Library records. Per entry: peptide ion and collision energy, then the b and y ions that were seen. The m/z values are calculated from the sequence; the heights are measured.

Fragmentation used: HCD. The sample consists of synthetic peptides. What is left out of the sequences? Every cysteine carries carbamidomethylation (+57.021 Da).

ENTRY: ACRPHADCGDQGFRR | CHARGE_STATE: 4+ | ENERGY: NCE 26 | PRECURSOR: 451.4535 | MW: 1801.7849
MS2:
175.119 = 3% (y1), 232.075 = 2% (b2), 268.159 = 1% (y4^2), 311.648 = 23% (b5^2)
332.188 = 100% (y5^2), 347.166 = 10% (b6^2), 388.176 = 6% (b3), 394.509 = 3% (y10^3)
404.680 = 12% (b7^2), 418.212 = 6% (y7^2), 440.195 = 4% (y11^3), 472.546 = 4% (y12^3)
484.695 = 4% (b8^2), 498.227 = 31% (y8^2), 513.206 = 3% (b9^2), 524.580 = 19% (y13^3)
543.565 = 3% (b14^3), 555.741 = 33% (y9^2), 570.719 = 67% (b10^2), 577.923 = 31% (y14^3)
591.259 = 33% (y10^2), 622.288 = 10% (b5), 659.789 = 2% (y11^2), 693.325 = 1% (b6)
708.315 = 1% (y12^2), 808.352 = 1% (b7)

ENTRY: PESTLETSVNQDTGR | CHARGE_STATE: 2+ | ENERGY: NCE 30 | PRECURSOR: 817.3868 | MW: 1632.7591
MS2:
175.119 = 5% (y1), 227.103 = 74% (b2), 232.140 = 7% (y2), 314.135 = 41% (b3)
333.188 = 30% (y3), 415.182 = 22% (b4), 448.215 = 12% (y4), 528.266 = 18% (b5)
576.274 = 12% (y5), 657.309 = 26% (b6), 690.317 = 41% (y6), 758.357 = 8% (b7)
789.385 = 26% (y7), 845.389 = 1% (b8), 876.417 = 57% (y8), 944.457 = 1% (b9)
977.465 = 100% (y9), 1106.507 = 99% (y10), 1219.591 = 39% (y11), 1301.586 = 3% (b12)
1320.639 = 22% (y12), 1407.671 = 45% (y13), 1536.714 = 7% (y14)

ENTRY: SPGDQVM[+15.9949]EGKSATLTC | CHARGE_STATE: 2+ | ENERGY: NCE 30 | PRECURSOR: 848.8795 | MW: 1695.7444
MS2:
179.048 = 55% (y1), 185.092 = 11% (b2), 242.114 = 12% (b3), 280.096 = 100% (y2)
357.140 = 27% (b4), 393.180 = 17% (y3), 485.199 = 18% (b5), 494.228 = 8% (y4)
565.265 = 2% (y5), 566.751 = 2% (b11^2), 584.267 = 26% (b6), 602.269 = 4% (b12^2)
652.297 = 3% (y6), 652.793 = 8% (b13^2), 709.335 = 11% (b14^2), 731.303 = 9% (b7)
759.859 = 15% (b15^2), 780.392 = 4% (y7), 805.363 = 16% (y15^2), 837.413 = 18% (y8)
860.345 = 15% (b8), 917.367 = 5% (b9), 966.456 = 11% (y9), 1045.462 = 8% (b10)
1113.491 = 19% (y10), 1132.494 = 3% (b11), 1203.531 = 7% (b12), 1212.560 = 10% (y11)
1304.579 = 8% (b13), 1340.618 = 4% (y12), 1417.663 = 13% (b14), 1512.667 = 4% (y14)
1518.710 = 3% (b15)

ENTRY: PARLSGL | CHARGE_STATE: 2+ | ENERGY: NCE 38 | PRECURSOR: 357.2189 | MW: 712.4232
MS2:
132.102 = 37% (y1), 169.097 = 9% (b2), 189.123 = 17% (y2), 219.645 = 2% (b4^2)
263.161 = 5% (b5^2), 276.155 = 6% (y3), 325.198 = 34% (b3), 389.239 = 2% (y4)
438.282 = 4% (b4), 525.314 = 8% (b5), 545.341 = 16% (y5), 582.336 = 19% (b6)
616.378 = 100% (y6)

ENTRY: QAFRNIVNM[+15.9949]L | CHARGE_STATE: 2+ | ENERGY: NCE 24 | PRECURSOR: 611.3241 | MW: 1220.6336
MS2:
132.102 = 19% (y1), 200.103 = 11% (b2), 279.137 = 53% (y2), 393.180 = 90% (y3)
415.238 = 4% (b7^2), 472.259 = 34% (b8^2), 492.249 = 18% (y4), 503.272 = 8% (b4)
545.777 = 72% (b9^2), 605.333 = 7% (y5), 617.315 = 6% (b5), 730.399 = 35% (b6)
829.468 = 100% (b7), 943.511 = 32% (b8), 1022.545 = 13% (y8), 1090.546 = 6% (b9)

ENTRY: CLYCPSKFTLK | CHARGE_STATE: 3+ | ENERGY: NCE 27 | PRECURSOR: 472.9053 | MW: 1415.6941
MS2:
147.113 = 21% (y1), 260.197 = 4% (y2), 274.122 = 21% (b2), 318.708 = 1% (y5^2)
361.245 = 4% (y3), 410.750 = 31% (y7^2), 437.185 = 12% (b3), 490.765 = 51% (y8^2)
508.313 = 13% (y4), 572.297 = 100% (y9^2), 597.216 = 5% (b4), 628.839 = 29% (y10^2)
635.802 = 1% (b10^2), 636.408 = 6% (y5), 723.440 = 7% (y6), 781.301 = 1% (b6)
820.493 = 91% (y7), 980.523 = 5% (y8), 1056.464 = 1% (b8), 1157.512 = 2% (b9)

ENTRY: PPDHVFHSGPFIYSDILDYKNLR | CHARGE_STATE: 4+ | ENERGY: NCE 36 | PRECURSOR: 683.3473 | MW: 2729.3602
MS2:
175.119 = 24% (y1), 195.113 = 2% (b2), 265.674 = 5% (y4^2), 270.149 = 3% (y6^3)
273.637 = 3% (b5^2), 288.203 = 8% (y2), 310.140 = 15% (b3), 347.206 = 26% (y5^2)
402.246 = 34% (y3), 404.719 = 9% (y6^2), 415.701 = 14% (b7^2), 447.199 = 15% (b4)
459.217 = 8% (b8^2), 461.261 = 14% (y7^2), 487.728 = 20% (b9^2), 517.803 = 10% (y8^2)
530.341 = 43% (y4), 536.254 = 16% (b10^2), 546.267 = 21% (b5), 575.317 = 4% (y9^2)
609.788 = 74% (b11^2), 618.833 = 11% (y10^2), 634.332 = 4% (y16^3), 666.330 = 51% (b12^2)
693.404 = 76% (y5), 700.364 = 19% (y11^2), 734.349 = 6% (b19^3), 747.862 = 9% (b13^2)
756.906 = 5% (y12^2), 808.431 = 100% (y6), 830.394 = 18% (b7), 848.891 = 38% (b15^2)
878.967 = 4% (y14^2), 905.433 = 3% (b16^2), 917.426 = 8% (b8), 921.515 = 64% (y7)
974.448 = 11% (b9), 1034.599 = 20% (y8), 1149.626 = 15% (y9), 1236.658 = 28% (y10)
1331.653 = 3% (b12), 1399.722 = 24% (y11), 1512.806 = 5% (y12), 1659.874 = 3% (y13)

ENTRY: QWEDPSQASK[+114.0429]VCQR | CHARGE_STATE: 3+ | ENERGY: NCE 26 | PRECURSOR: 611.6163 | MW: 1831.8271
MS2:
175.119 = 10% (y1), 303.178 = 3% (y2), 315.145 = 4% (b2), 402.711 = 8% (y5^2)
446.227 = 10% (y6^2), 463.208 = 28% (y3), 481.745 = 10% (y7^2), 545.775 = 10% (y8^2)
562.277 = 33% (y4), 589.291 = 13% (y9^2), 637.817 = 100% (y10^2), 695.331 = 31% (y11^2)
759.852 = 23% (y12^2), 804.414 = 13% (y5), 852.892 = 7% (y13^2), 891.447 = 24% (y6)
962.484 = 22% (y7)

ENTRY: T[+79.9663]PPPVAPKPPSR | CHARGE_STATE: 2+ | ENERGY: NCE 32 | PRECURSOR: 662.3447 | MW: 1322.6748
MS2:
175.119 = 4% (y1), 359.204 = 2% (y3), 456.257 = 10% (y4), 474.785 = 12% (y9^2)
523.311 = 63% (y10^2), 571.838 = 81% (y11^2), 681.404 = 20% (y6), 752.441 = 11% (y7)
851.510 = 4% (y8), 948.562 = 100% (y9), 1045.615 = 41% (y10)

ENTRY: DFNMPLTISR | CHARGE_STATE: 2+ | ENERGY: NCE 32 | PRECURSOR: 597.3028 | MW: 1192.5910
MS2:
175.119 = 3% (y1), 262.151 = 5% (y2), 263.103 = 19% (b2), 343.713 = 6% (y6^2)
375.235 = 3% (y3), 377.146 = 30% (b3), 476.283 = 7% (y4), 508.186 = 3% (b4)
589.367 = 6% (y5), 686.420 = 100% (y6), 817.460 = 14% (y7), 931.503 = 17% (y8)

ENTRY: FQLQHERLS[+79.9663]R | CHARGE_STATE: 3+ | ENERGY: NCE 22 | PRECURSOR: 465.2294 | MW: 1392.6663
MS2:
175.119 = 5% (y1), 276.134 = 96% (b2), 342.117 = 1% (y2), 370.676 = 1% (y5^2)
389.218 = 9% (b3), 439.206 = 10% (y6^2), 470.243 = 4% (b7^2), 503.235 = 8% (y7^2)
517.277 = 3% (b4), 526.785 = 1% (b8^2), 559.777 = 100% (y8^2), 623.806 = 18% (y9^2)
654.336 = 3% (b5), 783.378 = 1% (b6)